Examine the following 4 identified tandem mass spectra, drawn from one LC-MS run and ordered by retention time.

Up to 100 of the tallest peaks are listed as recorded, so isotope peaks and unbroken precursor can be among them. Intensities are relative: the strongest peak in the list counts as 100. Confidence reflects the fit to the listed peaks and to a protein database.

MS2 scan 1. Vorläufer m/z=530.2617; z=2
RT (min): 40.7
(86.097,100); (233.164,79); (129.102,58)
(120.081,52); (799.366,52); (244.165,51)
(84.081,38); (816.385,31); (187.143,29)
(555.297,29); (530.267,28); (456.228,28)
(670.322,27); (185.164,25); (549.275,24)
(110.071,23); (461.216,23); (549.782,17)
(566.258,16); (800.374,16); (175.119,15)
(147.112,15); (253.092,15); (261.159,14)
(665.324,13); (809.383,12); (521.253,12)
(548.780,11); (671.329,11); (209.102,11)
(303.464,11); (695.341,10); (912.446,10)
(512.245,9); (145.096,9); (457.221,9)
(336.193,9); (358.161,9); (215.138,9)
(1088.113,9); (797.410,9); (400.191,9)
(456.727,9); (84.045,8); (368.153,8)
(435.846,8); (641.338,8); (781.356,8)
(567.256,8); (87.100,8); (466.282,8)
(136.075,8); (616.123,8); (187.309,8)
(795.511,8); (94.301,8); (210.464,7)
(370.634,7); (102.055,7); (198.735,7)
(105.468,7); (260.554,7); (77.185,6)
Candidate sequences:
  FLEDVGHSR 0.90
Modified residues: none | Protein match: Xylose isomerase-like TIM barrel domain-containing protein (BATR1942_20215, A0ABN3ZJ47) | Observed mass: 1058.509 Da | Order not fixed by the main ion series: G6-S8
Annotated peaks:
immonium E-H2O 84.045
immonium L/I 86.097
immonium L/I isotope 87.100
immonium E 102.055
immonium H 110.071
immonium F 120.081
y1 175.119
a2 233.164
b2 261.159
internal LED 358.161
y7++ 400.191
y4 456.228
p-H2O++ 521.253
y5 555.297
y6 670.322
y6 isotope 671.329
y7-H2O 781.356
y7 799.366
y7 isotope 800.374
y8 912.446
Further peaks fit a co-eluting peptide: HAVEEVLNNDRYK [z=3] - y1 147.112, b2 209.102, b5 566.258, b6 665.324, y5 695.341, y6 809.383

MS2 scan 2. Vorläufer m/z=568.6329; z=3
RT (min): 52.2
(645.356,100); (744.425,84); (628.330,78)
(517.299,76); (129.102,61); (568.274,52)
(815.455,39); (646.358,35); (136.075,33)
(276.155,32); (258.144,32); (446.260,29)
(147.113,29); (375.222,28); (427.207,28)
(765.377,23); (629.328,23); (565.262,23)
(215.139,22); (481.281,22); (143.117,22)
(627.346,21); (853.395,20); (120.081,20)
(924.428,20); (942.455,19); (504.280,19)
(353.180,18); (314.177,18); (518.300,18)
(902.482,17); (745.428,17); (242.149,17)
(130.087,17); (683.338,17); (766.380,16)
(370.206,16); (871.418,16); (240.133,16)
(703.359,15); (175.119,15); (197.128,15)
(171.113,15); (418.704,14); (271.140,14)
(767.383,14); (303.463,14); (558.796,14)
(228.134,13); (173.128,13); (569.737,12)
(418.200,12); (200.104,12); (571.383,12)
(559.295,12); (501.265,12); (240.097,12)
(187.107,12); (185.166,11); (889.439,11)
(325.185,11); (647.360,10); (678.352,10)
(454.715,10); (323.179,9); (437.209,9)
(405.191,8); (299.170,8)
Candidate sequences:
  EQKLSDTSAVQAAVEK 0.99
Modified residues: none | Protein match: Foldase protein PrsA (prsA, A0ABM5LUI5) | Observed mass: 1702.877 Da | Order not fixed by the main ion series: E1-T7
Annotated peaks:
y1-H2O 129.102
y1-NH3 130.087
internal AV-CO 143.117
y1 147.113
internal AV 171.113
internal QA 200.104
internal VQ 228.134
b2-H2O 240.097
internal AAV 242.149
y2-H2O 258.144
internal QAA 271.140
y2 276.155
internal AVQ 299.170
y6-H2O++ 314.177
y6++ 323.179
internal AVQA 370.206
y3 375.222
y4 446.260
b4-H2O 481.281
y5 517.299
y5 isotope 518.300
y6-H2O 627.346
y6-NH3 628.330
y6-NH3 isotope 629.328
y6 645.356
y6 isotope 646.358
y6 2nd isotope 647.360
b6-H2O 683.338
y7 744.425
y7 isotope 745.428
y8 815.455
b8-H2O 871.418
b8 889.439
y9 902.482
b9-H2O 942.455

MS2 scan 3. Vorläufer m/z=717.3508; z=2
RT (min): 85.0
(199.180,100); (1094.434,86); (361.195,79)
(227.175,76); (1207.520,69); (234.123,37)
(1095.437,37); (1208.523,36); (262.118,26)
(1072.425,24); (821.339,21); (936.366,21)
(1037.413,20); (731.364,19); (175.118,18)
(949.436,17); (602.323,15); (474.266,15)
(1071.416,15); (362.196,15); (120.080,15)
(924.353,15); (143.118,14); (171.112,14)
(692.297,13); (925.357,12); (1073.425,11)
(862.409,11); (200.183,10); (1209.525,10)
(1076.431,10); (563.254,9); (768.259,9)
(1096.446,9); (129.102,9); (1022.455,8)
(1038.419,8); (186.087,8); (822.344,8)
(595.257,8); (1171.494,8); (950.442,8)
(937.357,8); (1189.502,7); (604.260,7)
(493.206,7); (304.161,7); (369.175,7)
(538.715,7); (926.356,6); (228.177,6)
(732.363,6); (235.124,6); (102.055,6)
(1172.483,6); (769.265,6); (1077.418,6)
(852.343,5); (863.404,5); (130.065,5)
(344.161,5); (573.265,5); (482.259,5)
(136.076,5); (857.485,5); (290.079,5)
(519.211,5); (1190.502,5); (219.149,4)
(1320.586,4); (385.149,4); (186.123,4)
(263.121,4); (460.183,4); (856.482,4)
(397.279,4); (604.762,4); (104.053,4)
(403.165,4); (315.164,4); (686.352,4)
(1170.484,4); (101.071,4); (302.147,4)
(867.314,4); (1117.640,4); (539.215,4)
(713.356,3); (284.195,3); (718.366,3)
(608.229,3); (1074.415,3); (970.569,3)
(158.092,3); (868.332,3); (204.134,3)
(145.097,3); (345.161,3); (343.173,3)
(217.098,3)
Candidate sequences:
  IIIGTDEESDWR 0.99
Modified residues: none | Protein match: Dipeptidase PepV (BATR1942_12795, A0ABN3ZEQ4) | Observed mass: 1432.687 Da | Order not fixed by the main ion series: S9-D10
Annotated peaks:
immonium E 102.055
internal IG-CO 143.118
y1-NH3 158.092
internal IG 171.112
y1 175.118
a2 199.180
a2 isotope 200.183
b2 227.175
b2 isotope 228.177
internal IIG 284.195
y2 361.195
y2 isotope 362.196
b4 397.279
y8++ 519.211
y9-H2O++ 538.715
y9-H2O++ isotope 539.215
y4 563.254
y10-H2O++ 595.257
y10++ 604.260
y10++ isotope 604.762
y5 692.297
y6 821.339
y6 isotope 822.344
y7 936.366
y8 1037.413
y8 isotope 1038.419
y9-H2O 1076.431
y9 1094.434
y9 isotope 1095.437
y9 2nd isotope 1096.446
y10-H2O 1189.502
y10-H2O isotope 1190.502
y10 1207.520
y10 isotope 1208.523
y10 2nd isotope 1209.525
Further peaks fit a co-eluting peptide: NFVFGVC(cam)DC(cam)EGK [z=2] - y2 204.134, b2 262.118, y4 493.206, y5 608.229, y6 768.259, y8 924.353, y9 1071.416, y10 1170.484

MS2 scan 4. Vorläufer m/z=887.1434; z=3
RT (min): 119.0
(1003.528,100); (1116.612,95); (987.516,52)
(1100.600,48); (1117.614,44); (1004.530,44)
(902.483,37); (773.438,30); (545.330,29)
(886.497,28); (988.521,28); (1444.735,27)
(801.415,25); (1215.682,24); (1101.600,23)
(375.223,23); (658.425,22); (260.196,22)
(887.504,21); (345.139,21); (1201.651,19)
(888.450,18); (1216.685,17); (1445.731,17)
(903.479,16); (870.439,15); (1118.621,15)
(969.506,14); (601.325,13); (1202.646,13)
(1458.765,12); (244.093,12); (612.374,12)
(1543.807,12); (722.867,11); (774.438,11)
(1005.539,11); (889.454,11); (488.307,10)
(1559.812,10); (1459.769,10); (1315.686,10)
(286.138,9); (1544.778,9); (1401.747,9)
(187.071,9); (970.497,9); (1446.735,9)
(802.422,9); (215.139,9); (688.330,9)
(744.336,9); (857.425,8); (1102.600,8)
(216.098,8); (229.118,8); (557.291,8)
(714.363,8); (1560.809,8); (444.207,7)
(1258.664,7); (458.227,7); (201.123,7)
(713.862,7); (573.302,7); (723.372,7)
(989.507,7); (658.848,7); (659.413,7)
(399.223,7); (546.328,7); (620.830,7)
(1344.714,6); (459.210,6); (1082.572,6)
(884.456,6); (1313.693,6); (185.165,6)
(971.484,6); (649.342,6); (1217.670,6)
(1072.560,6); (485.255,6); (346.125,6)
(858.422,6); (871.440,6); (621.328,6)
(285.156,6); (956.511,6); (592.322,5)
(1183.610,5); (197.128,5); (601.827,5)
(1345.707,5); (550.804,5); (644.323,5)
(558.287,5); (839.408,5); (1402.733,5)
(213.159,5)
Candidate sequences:
  KAMLEDISVLTGGEVITEDLGLDLK 0.99
Modified residues: none | Protein match: Chaperonin GroEL (groEL, A0ABM5LTA9) | Observed mass: 2658.408 Da | Order not fixed by the main ion series: K1-E5, S8-V9, D19-L20, L24-K25
Annotated peaks:
internal VL-CO 185.165
internal GE 187.071
internal LT-H2O 197.128
internal IS 201.123
internal VL 213.159
internal LT 215.139
internal TGG 216.098
internal DI 229.118
internal GGE 244.093
y2 260.196
internal GEV 286.138
internal TGGE 345.139
internal TED 346.125
y3 375.223
internal GEVI 399.223
internal ITED 459.210
b9-H2O++ 485.255
y4 488.307
y5 545.330
y5 isotope 546.328
b10++ 550.804
b5 573.302
b11-H2O++ 592.322
b11++ 601.325
b11++ isotope 601.827
b12-H2O++ 620.830
b12-H2O++ isotope 621.328
b13-H2O++ 649.342
b6 688.330
b14-H2O++ 713.862
b14-NH3++ 714.363
b14++ 722.867
b14++ isotope 723.372
y7 773.438
y7 isotope 774.438
b7 801.415
b7 isotope 802.422
b8-H2O 870.439
b8-H2O isotope 871.440
y8 902.483
y8 isotope 903.479
b9-H2O 969.506
b9-NH3 970.497
b9 987.516
b9 isotope 988.521
y9 1003.528
y9 isotope 1004.530
y9 2nd isotope 1005.539
b10 1100.600
b10 isotope 1101.600
b10 2nd isotope 1102.600
y10 1116.612
y10 isotope 1117.614
y10 2nd isotope 1118.621
b11 1201.651
b11 isotope 1202.646
y11 1215.682
y11 isotope 1216.685
b12 1258.664
b13 1315.686
y12 1344.714
y12 isotope 1345.707
y13 1401.747
b14 1444.735
b14 isotope 1445.731
b14 2nd isotope 1446.735
y14 1458.765
y14 isotope 1459.769
b15 1543.807
y15 1559.812
y15 isotope 1560.809

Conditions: The specimen is from Bacillus atrophaeus ATCC 9372. Sample conditions: strain: ATCC 9372; material: spores; extract: SDS-PAGE single band, trypsin digest. The protease here was trypsin. Measurements were performed with Q Exactive HF as the instrument.